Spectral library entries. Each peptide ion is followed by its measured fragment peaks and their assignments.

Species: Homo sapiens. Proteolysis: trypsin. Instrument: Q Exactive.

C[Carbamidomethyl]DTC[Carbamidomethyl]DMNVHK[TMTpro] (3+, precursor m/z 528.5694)
[276.065, 58] <b2>
[305.214, 18] <cleaved tag>
[359.100, 12] <b3-H2O>
[377.112, 32] <b3>
[388.287, 13]
[426.503, 6]
[451.320, 100] <y1>
[507.432, 7]
[588.378, 99] <y2>
[652.174, 12] <b5>
[687.445, 11] <y3>
[757.793, 12]
[801.492, 12] <y4>
[958.165, 31]
How sure: 99%

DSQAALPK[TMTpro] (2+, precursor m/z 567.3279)
[313.114, 6] <b3-H2O>
[331.124, 5] <b3>
[371.192, 3]
[384.150, 2] <b4-H2O>
[402.162, 13] <b4>
[410.167, 2]
[428.178, 2]
[438.162, 2]
[451.319, 11] <y1>
[455.189, 5] <b5-H2O>
[473.198, 15] <b5>
[548.373, 100] <y2>
[586.282, 5] <b6>
[661.456, 9] <y3>
[732.493, 7] <y4>
How sure: 99%

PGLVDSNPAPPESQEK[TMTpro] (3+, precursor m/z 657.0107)
[268.163, 23] <b3>
[305.214, 10] <cleaved tag>
[324.153, 28] <internal PPE>
[339.238, 15] <a4>
[341.061, 7]
[367.232, 14] <b4>
[375.386, 9]
[411.186, 10] <internal PPES>
[428.213, 9]
[451.318, 100] <y1>
[482.260, 45] <b5>
[507.924, 8]
[521.233, 10]
[539.249, 21]
[551.284, 13] <b6-H2O>
[562.351, 13] <y2-H2O>
[580.361, 72] <y2>
[582.272, 9]
[648.296, 11]
[665.322, 32] <b7-H2O>
[668.285, 12] <internal PPESQE>
[683.334, 82] <b7>
[795.450, 33] <y4>
[809.767, 13]
[834.395, 38] <b9-NH3>
[851.426, 85] <b9>
[963.477, 22]
[1021.544, 75] <y6>
[1071.180, 30]
[1118.597, 26] <y7>
How sure: 99%